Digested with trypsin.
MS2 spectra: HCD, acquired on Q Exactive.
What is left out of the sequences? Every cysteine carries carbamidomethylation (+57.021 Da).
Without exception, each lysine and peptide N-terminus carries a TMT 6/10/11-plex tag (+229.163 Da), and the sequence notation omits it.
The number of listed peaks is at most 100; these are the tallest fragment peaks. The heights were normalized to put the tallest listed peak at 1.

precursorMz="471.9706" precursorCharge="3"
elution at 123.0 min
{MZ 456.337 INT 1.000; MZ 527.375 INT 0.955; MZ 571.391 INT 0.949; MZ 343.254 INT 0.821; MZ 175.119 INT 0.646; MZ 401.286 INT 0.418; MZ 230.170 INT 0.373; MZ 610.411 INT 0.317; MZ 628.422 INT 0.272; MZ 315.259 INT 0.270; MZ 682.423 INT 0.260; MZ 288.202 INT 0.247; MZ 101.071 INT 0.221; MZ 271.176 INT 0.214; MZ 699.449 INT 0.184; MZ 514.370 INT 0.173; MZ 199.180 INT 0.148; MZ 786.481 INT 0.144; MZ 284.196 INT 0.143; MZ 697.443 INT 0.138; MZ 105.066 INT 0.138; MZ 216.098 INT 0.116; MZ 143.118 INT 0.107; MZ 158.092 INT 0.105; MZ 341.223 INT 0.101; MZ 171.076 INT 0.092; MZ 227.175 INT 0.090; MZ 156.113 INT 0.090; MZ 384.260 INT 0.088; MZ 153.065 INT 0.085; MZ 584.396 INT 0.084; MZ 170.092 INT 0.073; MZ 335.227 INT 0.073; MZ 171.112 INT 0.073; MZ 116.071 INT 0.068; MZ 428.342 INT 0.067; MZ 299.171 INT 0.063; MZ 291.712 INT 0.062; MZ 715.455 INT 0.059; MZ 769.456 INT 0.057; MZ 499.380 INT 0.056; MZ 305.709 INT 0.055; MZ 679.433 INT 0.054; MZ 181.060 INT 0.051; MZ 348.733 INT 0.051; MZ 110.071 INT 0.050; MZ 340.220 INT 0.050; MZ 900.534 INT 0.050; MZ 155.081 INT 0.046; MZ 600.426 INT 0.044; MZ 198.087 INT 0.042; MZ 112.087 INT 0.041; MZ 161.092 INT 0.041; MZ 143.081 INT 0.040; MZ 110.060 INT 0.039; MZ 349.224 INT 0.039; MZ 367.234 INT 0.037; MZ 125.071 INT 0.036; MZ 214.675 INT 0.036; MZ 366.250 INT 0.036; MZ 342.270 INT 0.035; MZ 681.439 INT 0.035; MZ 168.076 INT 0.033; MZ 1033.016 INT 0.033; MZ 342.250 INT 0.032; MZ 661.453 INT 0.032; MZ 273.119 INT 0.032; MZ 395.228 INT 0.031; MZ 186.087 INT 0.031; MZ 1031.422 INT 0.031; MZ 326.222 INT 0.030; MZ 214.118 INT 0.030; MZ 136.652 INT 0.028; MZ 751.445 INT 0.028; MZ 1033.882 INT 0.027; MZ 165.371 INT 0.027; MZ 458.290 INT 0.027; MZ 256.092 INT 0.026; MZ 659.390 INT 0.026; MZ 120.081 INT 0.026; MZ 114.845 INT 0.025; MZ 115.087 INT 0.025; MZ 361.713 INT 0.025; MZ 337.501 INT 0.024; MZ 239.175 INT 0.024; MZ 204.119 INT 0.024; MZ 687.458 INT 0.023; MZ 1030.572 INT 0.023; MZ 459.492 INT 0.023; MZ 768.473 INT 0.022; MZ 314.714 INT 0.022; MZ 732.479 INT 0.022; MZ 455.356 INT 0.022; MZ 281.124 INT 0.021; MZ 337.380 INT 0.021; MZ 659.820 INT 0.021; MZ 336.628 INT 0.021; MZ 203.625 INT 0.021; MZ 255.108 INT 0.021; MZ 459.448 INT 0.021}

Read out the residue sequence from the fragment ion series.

The precursor at m/z 471.9706 with charge 3+ has a neutral mass of 1412.890 Da.

The y-ion series, read from the C-terminus, with a start of 19.018 (water plus a proton):
y1 175.119: +156.101 = R
y2 288.202: +113.083 = L/I
y3 401.286: +113.084 = L/I
y4 514.370: +113.084 = L/I
y5 571.391: +57.021 = G
y6 699.449: +128.058 = Q
y7 786.481: +87.032 = S
Interval from the last y ion to the full peptide (MH+): 627.42 = unidentified residues

b fragments, read from the N-terminus, starting with one proton (1.007):
b1 343.254: +342.247 = L/I with the terminal +229.16
b2 456.337: +113.083 = L/I
b3 527.375: +71.038 = A
b4 628.422: +101.047 = T
b5 715.455: +87.033 = S
b7 900.534: +185.079 = a gap (could be A + N, or G + Q, in either order)

This spectrum was matched to IIATSQGLLIR, which has a computed mass of 1412.892 Da. Caveat: nothing in these steps tells L from I.

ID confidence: 0.99
Ions assigned:
| m/z | ion |
|---|---|
| 101.071 | Imm-Q |
| 112.087 | Imm-R-NH3 |
| 143.118 | int GL-CO |
| 158.092 | y1-NH3 |
| 171.112 | int GL |
| 175.119 | y1 |
| 186.087 | int QG |
| 198.087 | int SQ-H2O |
| 199.180 | int LL-CO |
| 216.098 | int SQ |
| 227.175 | int LL |
| 230.170 | whole tag |
| 255.108 | int SQG-H2O |
| 271.176 | y2-NH3 |
| 273.119 | int SQG |
| 284.196 | int GLL |
| 288.202 | y2 |
| 299.171 | int QGL |
| 315.259 | a1 |
| 343.254 | b1 |
| 384.260 | y3-NH3 |
| 401.286 | y3 |
| 428.342 | a2 |
| 456.337 | b2 |
| 499.380 | a3 |
| 514.370 | y4 |
| 527.375 | b3 |
| 571.391 | y5 |
| 600.426 | a4 |
| 610.411 | b4-H2O |
| 628.422 | b4 |
| 682.423 | y6-NH3 |
| 687.458 | a5 |
| 697.443 | b5-H2O |
| 699.449 | y6 |
| 715.455 | b5 |
| 768.473 | y7-H2O |
| 769.456 | y7-NH3 |
| 786.481 | y7 |
| 900.534 | b7 |